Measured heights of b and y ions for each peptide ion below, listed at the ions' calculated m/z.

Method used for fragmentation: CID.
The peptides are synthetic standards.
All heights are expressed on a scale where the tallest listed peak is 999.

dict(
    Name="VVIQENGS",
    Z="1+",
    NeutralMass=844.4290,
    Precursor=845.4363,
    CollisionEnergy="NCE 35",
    MZ=np.array([312.228, 406.157, 440.287, 534.215, 569.329, 647.299, 683.372, 740.394, 746.368]),
    intensity=np.array([100, 110, 390, 759, 849, 999, 979, 809, 20]),
    annotation=["b3", "y4", "b4", "y5", "b5", "y6", "b6", "b7", "y7"]
)

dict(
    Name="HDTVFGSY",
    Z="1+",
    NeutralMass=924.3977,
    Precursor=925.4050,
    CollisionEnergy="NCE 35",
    MZ=np.array([269.113, 354.141, 453.209, 473.203, 572.271, 600.278, 657.299, 673.319, 744.331, 788.346]),
    intensity=np.array([10, 70, 360, 150, 210, 619, 330, 120, 999, 30]),
    annotation=["y2", "b3", "b4", "y4", "y5", "b5", "b6", "y6", "b7", "y7"]
)

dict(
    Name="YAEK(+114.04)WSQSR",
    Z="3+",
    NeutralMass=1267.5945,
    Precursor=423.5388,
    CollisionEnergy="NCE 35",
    MZ=np.array([131.579, 175.119, 195.608, 235.108, 239.124, 262.151, 303.648, 332.164, 364.150, 390.210, 396.687, 440.203, 453.233, 477.242, 504.233, 517.754, 547.749, 553.273, 606.288, 663.321, 792.367, 879.400]),
    intensity=np.array([10, 30, 20, 420, 210, 310, 160, 180, 130, 709, 599, 330, 310, 999, 90, 689, 10, 440, 190, 170, 110, 20]),
    annotation=["y2^2", "y1", "y3^2", "b2", "y4^2", "y2", "b4^2", "y5^2", "b3", "y3", "b5^2", "b6^2", "y6^2", "y4", "b7^2", "y7^2", "b8^2", "y8^2", "b4", "y5", "b5", "b6"]
)

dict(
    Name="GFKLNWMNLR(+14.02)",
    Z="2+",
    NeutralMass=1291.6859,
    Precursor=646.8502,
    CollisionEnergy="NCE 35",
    MZ=np.array([189.135, 302.219, 333.192, 373.703, 416.262, 446.276, 480.758, 496.245, 544.805, 547.302, 552.787, 560.319, 618.340, 733.381, 746.398, 847.424, 877.439, 960.508, 991.482, 1088.603, 1104.566]),
    intensity=np.array([20, 50, 50, 20, 120, 360, 20, 10, 699, 270, 30, 190, 400, 390, 130, 999, 50, 759, 30, 50, 90]),
    annotation=["y1", "y2", "b3", "b6^2", "y3", "b4", "y7^2", "b8^2", "y8^2", "y4", "b9^2", "b5", "y9^2", "y5", "b6", "y6", "b7", "y7", "b8", "y8", "b9"]
)